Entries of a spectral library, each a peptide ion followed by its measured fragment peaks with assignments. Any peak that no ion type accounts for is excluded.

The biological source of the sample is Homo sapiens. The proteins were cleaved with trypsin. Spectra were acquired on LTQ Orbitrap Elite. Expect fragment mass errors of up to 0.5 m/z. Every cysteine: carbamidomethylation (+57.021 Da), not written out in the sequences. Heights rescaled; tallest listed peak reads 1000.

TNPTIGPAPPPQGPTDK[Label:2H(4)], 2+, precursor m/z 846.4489
ion at 396.1, 94 b4-H2O
ion at 414.1, 31 b4
ion at 464.2, 29 y4
ion at 509.2, 243 b5-H2O
ion at 527.3, 94 b5
ion at 566.3, 51 b6-H2O
ion at 567.3, 63 b6-NH3
ion at 584.2, 112 b6
ion at 690.5, 27 y14++
ion at 734.5, 79 b8-H2O
ion at 739.2, 1000 y15++
ion at 752.4, 166 b8
ion at 753.4, 57 b8 isotope
ion at 922.5, 24 y9-H2O
ion at 940.6, 439 y9
ion at 941.6, 190 y9 isotope
ion at 1108.7, 377 y11
ion at 1109.7, 216 y11 isotope
ion at 1165.7, 859 y12
ion at 1166.7, 468 y12 isotope
ion at 1171.8, 25 b12
ion at 1278.7, 33 y13
ion at 1279.7, 18 y13 isotope
Certainty: secure

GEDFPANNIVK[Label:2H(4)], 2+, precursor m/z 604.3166
ion at 187.0, 29 b2
ion at 302.1, 194 b3
ion at 380.2, 80 y7++
ion at 421.2, 286 a4
ion at 431.1, 24 b4-H2O
ion at 449.2, 227 b4
ion at 450.2, 27 b4 isotope
ion at 453.8, 77 y8++
ion at 477.4, 28 y4
ion at 591.5, 58 y5
ion at 595.3, 490 p-H2O++
ion at 662.5, 57 y6
ion at 759.5, 1000 y7
ion at 760.5, 164 y7 isotope
ion at 906.6, 89 y8
ion at 958.5, 36 b9
ion at 1021.7, 91 y9
ion at 1022.6, 29 y9 isotope
ion at 1040.5, 34 b10-NH3
ion at 1057.6, 68 b10
ion at 1058.6, 15 b10 isotope
Certainty: secure